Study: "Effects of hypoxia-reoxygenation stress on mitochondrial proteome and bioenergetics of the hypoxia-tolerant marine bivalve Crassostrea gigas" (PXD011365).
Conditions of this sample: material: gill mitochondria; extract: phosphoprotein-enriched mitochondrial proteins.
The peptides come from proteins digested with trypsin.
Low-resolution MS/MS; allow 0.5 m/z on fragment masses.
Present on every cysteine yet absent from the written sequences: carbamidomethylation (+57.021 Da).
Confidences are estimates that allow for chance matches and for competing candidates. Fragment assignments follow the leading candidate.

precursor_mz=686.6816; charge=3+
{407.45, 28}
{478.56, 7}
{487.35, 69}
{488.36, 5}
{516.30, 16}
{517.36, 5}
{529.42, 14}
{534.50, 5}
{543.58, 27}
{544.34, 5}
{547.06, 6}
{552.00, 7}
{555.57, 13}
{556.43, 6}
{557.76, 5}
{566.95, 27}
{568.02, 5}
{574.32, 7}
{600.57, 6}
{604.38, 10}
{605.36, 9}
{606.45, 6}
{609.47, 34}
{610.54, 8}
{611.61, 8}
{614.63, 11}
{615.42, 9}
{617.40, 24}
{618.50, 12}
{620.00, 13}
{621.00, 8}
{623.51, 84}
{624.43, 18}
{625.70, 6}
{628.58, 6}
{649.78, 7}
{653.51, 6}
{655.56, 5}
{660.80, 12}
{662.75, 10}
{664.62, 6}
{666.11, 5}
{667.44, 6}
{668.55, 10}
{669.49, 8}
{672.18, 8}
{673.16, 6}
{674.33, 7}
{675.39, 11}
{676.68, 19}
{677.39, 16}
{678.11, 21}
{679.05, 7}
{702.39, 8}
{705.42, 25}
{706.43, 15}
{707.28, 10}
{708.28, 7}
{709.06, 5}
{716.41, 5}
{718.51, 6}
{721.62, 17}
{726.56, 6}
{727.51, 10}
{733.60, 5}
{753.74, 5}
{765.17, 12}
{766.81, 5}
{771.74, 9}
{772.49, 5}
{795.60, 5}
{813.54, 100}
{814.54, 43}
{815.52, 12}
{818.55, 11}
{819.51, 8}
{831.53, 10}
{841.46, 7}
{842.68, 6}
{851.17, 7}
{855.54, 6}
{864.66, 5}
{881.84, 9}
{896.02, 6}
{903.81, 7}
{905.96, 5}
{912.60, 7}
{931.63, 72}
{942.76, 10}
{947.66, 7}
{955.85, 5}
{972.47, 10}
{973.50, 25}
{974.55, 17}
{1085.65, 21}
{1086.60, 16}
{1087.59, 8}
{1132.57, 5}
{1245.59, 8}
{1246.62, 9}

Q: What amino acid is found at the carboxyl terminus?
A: Residue: arginine (R).

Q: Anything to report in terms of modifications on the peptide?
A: Nope.

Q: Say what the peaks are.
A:
813.54 → y8
623.51 → b10^2
487.35 → y9^2
814.54 → y8+i
609.47 → y11^2
407.45 → y8^2
543.58 → b9^2 or y10^2
973.50 → y9
617.40 → y6
1085.65 → b9
721.62 → b12^2
974.55 → y9+i
516.30 → y5
618.50 → y6+i
942.76 → b17^2
972.47 → b8
702.39 → y13^2
1245.59 → b10
841.46 → b7
517.36 → y5+i
716.41 → y7

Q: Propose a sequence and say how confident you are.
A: {"YLHQLGEMICPVTGQGVR": 0.99}